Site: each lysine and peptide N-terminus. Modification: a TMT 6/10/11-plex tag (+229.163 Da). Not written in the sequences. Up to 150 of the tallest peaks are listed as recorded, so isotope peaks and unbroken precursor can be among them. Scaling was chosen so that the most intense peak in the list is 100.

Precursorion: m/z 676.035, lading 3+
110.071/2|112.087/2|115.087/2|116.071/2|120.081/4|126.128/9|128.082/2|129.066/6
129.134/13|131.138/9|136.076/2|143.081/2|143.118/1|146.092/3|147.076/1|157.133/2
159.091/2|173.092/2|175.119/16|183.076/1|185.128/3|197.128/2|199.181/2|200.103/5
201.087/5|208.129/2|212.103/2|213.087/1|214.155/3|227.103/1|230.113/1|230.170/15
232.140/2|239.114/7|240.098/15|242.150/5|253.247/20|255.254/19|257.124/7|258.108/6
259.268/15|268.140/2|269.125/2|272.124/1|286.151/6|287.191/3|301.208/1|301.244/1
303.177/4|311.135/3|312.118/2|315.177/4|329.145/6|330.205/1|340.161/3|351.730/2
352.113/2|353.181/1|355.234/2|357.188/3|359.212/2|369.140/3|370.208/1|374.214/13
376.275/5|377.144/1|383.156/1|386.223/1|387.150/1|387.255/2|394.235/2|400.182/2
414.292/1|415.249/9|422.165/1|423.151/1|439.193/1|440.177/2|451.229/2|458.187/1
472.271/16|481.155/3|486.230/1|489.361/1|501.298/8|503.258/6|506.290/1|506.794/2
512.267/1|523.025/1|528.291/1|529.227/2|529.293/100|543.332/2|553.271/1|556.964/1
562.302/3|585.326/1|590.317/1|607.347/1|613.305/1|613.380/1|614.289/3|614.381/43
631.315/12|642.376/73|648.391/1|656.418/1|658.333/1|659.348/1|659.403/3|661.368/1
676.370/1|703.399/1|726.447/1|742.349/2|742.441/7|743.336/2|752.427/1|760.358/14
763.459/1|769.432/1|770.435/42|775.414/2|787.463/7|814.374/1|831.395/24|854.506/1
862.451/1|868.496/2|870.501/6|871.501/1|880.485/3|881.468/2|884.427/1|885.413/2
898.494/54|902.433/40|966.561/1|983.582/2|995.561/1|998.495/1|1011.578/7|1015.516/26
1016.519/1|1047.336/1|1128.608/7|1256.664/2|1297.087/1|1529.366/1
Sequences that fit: {"GQGGIQQLLAAEQEAQR": 0.99}
PTMs: only the fixed ones; Molecular formula: C82[13C]4H145N26[15N]O29; Backbone bonds with an ion: 16 of 16; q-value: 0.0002; Species: Pisum sativum; Observed mass: 2025.083 Da; Order taken from the database: none
Peak labels: y1 175.119, y2 303.177, y3 374.214, y4 503.258, y5 631.315, y6 760.358, y7 831.395, y8 902.433, y9 1015.516, y10 1128.608, y11 1256.664, b1 287.191, b2 415.249, b3 472.271, b4 529.293, b5 642.376, b6 770.435, b7 898.494, b8 1011.578, y2-NH3 286.151, y3-NH3 357.188, y4-NH3 486.230, y5-H2O 613.305, y5-NH3 614.289, y6-H2O 742.349, y6-NH3 743.336, y7-NH3 814.374, y8-H2O 884.427, y8-NH3 885.413, y9-NH3 998.495, b4-NH3 512.267, b6-H2O 752.427, b7-H2O 880.485, b7-NH3 881.468, a2 387.255, a4 501.298, a5 614.381, a6 742.441, a7 870.501, a8 983.582, AA-CO internal 115.087, AA internal 143.081, LA-CO internal 157.133, AE-CO internal 173.092, AE-H2O internal 183.076, LA internal 185.128, AQ internal 200.103, AE internal 201.087, IQ-CO internal 214.155, EQ-CO internal 230.113, EQ-H2O internal 240.098, IQ internal 242.150, QQ internal 257.124, EQ internal 258.108, AAE internal 272.124, AEQ-H2O internal 311.135, AEQ internal 329.145, QLL internal 355.234, EQE-H2O internal 369.140, IQQ internal 370.208, EQE internal 387.150, AAEQ internal 400.182, AEQE internal 458.187, imm. R-NH3 112.087, tag ion 230.170, reporter 126.128, reporter 129.134, reporter 131.138, a7 13C 871.501, y9 13C 1016.519

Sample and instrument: Origin (species): Lathyrus oleraceus subsp. oleraceus. Sample details: material: seed protein isolate. The digesting enzyme was trypsin. Instrument | Q Exactive.